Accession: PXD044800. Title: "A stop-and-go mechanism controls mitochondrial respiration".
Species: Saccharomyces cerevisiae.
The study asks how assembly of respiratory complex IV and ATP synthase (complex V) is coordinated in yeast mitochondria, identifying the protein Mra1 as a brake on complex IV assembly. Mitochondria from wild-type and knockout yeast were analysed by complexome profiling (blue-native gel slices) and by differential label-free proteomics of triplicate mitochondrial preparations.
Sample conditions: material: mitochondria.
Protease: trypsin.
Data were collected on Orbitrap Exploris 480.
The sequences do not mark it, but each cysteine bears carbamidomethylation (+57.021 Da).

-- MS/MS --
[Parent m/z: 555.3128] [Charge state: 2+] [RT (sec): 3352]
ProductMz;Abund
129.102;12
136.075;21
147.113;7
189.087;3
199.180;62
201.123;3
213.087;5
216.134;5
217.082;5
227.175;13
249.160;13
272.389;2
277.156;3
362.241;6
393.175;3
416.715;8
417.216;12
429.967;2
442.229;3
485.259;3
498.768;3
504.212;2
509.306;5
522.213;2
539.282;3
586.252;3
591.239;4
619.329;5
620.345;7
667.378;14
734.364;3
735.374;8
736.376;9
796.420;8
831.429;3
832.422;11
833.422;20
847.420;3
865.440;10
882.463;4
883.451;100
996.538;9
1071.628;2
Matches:
1) LISEGTFSKK (confidence 99%)
Calculated monoisotopic mass: 1108.6128 Da; Bonds covered: 7 of 9; Protein match: 2-oxoglutarate dehydrogenase, mitochondrial (KGD1, P20967); Residues: 539-548; Species: Saccharomyces cerevisiae; Order taken from the database: G5-T6, S8-K9
Peaks accounted for: 147.11 y1; 362.24 y3; 509.31 y4; 667.38 y6; 796.42 y7; 883.45 y8; 442.23 y8^2; 996.54 y9; 498.77 y9^2; 227.18 b2; 129.10 y1-18; 865.44 y8-18; 199.18 a2; 189.09 SE-28 internal; 201.12 IS internal; 216.13 SK internal; 217.08 SE internal; 393.18 GTFS internal